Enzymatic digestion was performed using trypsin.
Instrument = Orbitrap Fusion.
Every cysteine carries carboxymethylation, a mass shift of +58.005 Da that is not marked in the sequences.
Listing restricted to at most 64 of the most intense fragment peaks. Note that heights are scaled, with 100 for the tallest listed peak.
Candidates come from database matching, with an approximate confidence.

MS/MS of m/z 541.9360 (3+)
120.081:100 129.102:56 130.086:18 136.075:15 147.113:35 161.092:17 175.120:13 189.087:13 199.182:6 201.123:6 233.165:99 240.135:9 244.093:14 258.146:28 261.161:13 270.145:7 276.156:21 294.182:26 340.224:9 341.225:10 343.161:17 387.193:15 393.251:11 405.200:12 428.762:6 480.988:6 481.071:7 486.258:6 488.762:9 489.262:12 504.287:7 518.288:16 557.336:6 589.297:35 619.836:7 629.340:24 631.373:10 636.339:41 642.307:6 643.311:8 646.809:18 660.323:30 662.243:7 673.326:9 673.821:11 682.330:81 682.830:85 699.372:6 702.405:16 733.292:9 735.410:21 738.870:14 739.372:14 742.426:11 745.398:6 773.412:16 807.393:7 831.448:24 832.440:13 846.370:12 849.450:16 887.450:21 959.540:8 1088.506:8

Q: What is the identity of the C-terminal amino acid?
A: K = lysine.

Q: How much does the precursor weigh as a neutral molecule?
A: Taking the proton mass 1.00728 off the m/z and then multiplying by 3 gives 1622.786 Da.

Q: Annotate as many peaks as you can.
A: 120.081 (imm. F) | 129.102 (y1-H2O) | 130.086 (y1-NH3) | 147.113 (y1) | 233.165 (a2) | 244.093 (int ADG) | 258.146 (y2-H2O) | 261.161 (b2) | 276.156 (y2) | 387.193 (y3-H2O) | 405.200 (y3) | 518.288 (y4) | 589.297 (y10 2+) | 631.373 (y5) | 646.809 (y11 2+) | 673.326 (y12-H2O 2+) | 673.821 (y12-NH3 2+) | 682.330 (y12 2+) | 682.830 (y12 2+ isotope) | 702.405 (y6) | 738.870 (y13 2+) | 739.372 (y13 2+ isotope) | 831.448 (y7) | 959.540 (y8) | 1088.506 (b10-H2O)

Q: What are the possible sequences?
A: FIADGCKEALLEEK [99%]
Likely also present: TSVKEDLNVNEVFK, charge 3, m/z 541.29; its peaks: 189.087 (b2) | 294.182 (y2) | 393.251 (y3) | 636.339 (y5) | 660.323 (b6) | 735.410 (y6) | 773.412 (b7) | 849.450 (y7) | 887.450 (b8)